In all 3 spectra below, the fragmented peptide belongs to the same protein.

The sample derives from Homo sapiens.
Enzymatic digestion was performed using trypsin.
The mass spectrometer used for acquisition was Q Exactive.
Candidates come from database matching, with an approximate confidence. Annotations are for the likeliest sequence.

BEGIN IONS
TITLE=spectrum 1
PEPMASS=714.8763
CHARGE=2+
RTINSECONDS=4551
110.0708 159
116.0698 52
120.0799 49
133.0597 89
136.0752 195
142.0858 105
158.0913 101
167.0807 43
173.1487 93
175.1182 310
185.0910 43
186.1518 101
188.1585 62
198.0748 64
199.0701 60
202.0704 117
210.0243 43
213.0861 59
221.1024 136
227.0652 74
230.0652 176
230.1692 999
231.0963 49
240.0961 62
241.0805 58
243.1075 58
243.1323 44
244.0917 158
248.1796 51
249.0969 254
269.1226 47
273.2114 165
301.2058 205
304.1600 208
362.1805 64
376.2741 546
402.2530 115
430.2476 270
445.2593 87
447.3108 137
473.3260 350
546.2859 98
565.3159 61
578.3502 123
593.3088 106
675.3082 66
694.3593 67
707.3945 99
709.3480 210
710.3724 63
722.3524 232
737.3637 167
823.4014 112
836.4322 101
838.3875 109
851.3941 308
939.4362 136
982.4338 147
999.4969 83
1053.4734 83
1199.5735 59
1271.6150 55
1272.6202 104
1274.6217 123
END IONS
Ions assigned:
immonium Y: 136.0752
tag ion: 230.1692
a1: 273.2114
b1: 301.2058
y1: 376.2741
a2: 402.2530
b2: 430.2476
y2: 447.3108
a3: 565.3159
y3: 578.3502
b3: 593.3088
a4: 694.3593
y4: 707.3945
b4: 722.3524
a5: 823.4014
y5: 836.4322
b5: 851.3941
b6: 982.4338
y6: 999.4969
b7: 1053.4734
Rank 1: [TMT6plex]-AQ[Deamidated]YEEMAK[TMT6plex] - confident

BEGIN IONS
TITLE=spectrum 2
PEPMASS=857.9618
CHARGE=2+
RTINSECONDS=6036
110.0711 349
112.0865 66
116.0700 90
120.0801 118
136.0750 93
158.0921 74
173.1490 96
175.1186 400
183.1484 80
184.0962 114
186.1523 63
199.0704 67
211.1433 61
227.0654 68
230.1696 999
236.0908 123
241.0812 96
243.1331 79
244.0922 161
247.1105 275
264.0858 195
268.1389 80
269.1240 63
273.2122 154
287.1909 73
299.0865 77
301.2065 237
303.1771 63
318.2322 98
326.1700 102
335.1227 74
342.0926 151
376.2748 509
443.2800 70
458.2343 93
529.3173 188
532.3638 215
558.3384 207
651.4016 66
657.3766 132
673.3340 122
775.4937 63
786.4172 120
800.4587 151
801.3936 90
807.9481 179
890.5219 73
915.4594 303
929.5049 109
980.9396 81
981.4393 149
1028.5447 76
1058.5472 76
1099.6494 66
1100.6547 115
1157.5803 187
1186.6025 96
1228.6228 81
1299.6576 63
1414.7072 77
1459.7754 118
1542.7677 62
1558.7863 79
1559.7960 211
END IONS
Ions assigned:
immonium R-NH3: 112.0865
y1-NH3: 158.0921
y1: 175.1186
tag ion: 230.1696
a1: 273.2122
b1: 301.2065
y2: 303.1771
b2: 529.3173
y5: 558.3384
b3: 657.3766
b4: 786.4172
y7: 800.4587
b5: 915.4594
y8: 929.5049
b6: 1028.5447
y9: 1058.5472
b7: 1157.5803
y10: 1186.6025
b8: 1228.6228
b9: 1299.6576
y11: 1414.7072
Rank 1: [TMT6plex]-AK[Succinyl]QEELEAALQR - probable

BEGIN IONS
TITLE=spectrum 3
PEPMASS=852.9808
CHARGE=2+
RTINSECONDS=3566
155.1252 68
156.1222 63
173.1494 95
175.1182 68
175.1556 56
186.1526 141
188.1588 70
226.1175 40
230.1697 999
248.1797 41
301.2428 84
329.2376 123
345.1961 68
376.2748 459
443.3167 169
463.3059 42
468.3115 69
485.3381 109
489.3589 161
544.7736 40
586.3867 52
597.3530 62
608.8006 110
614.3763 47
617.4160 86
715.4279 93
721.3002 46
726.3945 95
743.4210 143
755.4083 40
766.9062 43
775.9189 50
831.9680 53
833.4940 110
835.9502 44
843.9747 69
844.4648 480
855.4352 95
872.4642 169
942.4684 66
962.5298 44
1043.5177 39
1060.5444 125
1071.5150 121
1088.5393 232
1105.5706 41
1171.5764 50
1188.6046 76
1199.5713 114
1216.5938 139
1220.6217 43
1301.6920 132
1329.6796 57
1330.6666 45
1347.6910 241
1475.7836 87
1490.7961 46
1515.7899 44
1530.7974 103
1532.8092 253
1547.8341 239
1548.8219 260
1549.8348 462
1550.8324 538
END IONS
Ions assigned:
tag ion: 230.1697
a1: 301.2428
b1: 329.2376
y1: 376.2748
b2-NH3: 468.3115
b2: 485.3381
y2: 489.3589
b7^2: 544.7736
a3: 586.3867
b3-NH3: 597.3530
b8^2: 608.8006
b3: 614.3763
y3: 617.4160
a4: 715.4279
b4-NH3: 726.3945
b4: 743.4210
y5: 833.4940
prec-H2O^2: 843.9747
prec-NH3^2: 844.4648
b5-NH3: 855.4352
b5: 872.4642
b6-NH3: 942.4684
y6: 962.5298
a7: 1060.5444
b7-NH3: 1071.5150
b7: 1088.5393
a8: 1188.6046
b8-NH3: 1199.5713
b8: 1216.5938
y8: 1220.6217
a9: 1301.6920
b9: 1329.6796
Rank 1: [TMT6plex]-VRQ[Deamidated]EESEQIK[TMT6plex] - confident

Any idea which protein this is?
Keratin, type II cytoskeletal 7 (KRT7, P08729).

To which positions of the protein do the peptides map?
VRQEESEQIK (87-96), AQYEEMAK (266-273), AKQEELEAALQR (352-363).

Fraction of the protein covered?
Together they cover 30 out of 469 residues (6%).